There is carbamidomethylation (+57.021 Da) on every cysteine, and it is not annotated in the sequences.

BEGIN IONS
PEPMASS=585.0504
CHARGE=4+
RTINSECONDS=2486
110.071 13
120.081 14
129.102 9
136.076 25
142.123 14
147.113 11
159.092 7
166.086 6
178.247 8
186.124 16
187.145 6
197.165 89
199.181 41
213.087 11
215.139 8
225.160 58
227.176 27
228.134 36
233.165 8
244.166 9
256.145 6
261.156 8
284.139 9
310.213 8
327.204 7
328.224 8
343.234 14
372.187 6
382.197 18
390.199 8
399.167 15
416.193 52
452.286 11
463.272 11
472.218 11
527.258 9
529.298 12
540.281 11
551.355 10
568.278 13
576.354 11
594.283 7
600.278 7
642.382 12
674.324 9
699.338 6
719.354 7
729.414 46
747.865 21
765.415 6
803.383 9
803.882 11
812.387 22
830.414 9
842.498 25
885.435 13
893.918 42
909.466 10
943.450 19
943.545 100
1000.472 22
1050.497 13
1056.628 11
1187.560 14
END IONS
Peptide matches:
1) (+26)-VVINVYEGHLHGYGVFHENK 0.65
Measured neutral mass: 2336.172 Da
What each peak is: y1 (147.113); y2 (261.156); y3 (390.199); y4 (527.258); y5 (674.324); y7 (830.414); y9 (1050.497); y10 (1187.560); y10^2 (594.283); y12^2 (719.354); y13^2 (747.865); y14^2 (812.387); y15^2 (893.918); y16^2 (943.450); y17^2 (1000.472); b2 (225.160); b4 (452.286); b5 (551.355); y1-H2O (129.102); y3-H2O (372.187); y14-H2O^2 (803.383); a2 (197.165); internal IN (228.134); internal VIN (327.204); immonium H (110.071); immonium F (120.081); immonium Y (136.076); y14-H2O^2 13C (803.882)

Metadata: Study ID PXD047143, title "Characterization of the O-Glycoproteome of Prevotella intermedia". organism=Prevotella intermedia ATCC 25611 = DSM 20706. Experimental condition: strain: ATCC 25611. Digestion of the proteins employed trypsin. Instrument used: Orbitrap Fusion Lumos.